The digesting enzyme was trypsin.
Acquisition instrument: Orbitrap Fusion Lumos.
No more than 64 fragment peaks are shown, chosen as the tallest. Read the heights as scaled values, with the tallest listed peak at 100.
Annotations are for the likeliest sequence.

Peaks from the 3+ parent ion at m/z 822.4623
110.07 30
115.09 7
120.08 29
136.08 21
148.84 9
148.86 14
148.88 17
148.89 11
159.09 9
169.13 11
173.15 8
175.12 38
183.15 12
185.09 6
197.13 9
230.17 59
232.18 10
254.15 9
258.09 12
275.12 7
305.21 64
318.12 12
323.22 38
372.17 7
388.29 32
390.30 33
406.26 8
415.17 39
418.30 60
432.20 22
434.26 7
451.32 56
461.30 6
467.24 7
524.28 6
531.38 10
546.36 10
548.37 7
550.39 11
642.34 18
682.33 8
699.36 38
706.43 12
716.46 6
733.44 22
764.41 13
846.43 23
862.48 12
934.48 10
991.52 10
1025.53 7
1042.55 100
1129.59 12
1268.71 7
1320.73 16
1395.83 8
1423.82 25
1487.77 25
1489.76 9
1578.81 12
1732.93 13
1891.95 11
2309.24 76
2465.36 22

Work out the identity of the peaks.
120.08 is imm(F) | 169.13 is int. PV-CO | 175.12 is y1 | 197.13 is int. PV | 258.09 is int. PC(cam) | 305.21 is tag ion | 318.12 is y2-NH3 | 390.30 is a1 | 415.17 is y3-NH3 | 418.30 is b1 | 432.20 is y3 | 531.38 is b2 | 642.34 is y5 | 682.33 is y6-NH3 | 699.36 is y6 | 733.44 is b4 | 846.43 is y7 | 862.48 is b5 | 991.52 is b6 | 1025.53 is y9-NH3 | 1042.55 is y9 | 1395.83 is a7 | 1423.82 is b7 | 1732.93 is y12 | 2465.36 is precursor

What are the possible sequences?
{"(tmtpro)-ILSDEEK(tmtpro)PVFGPLPC(cam)R": "confident, 99%"}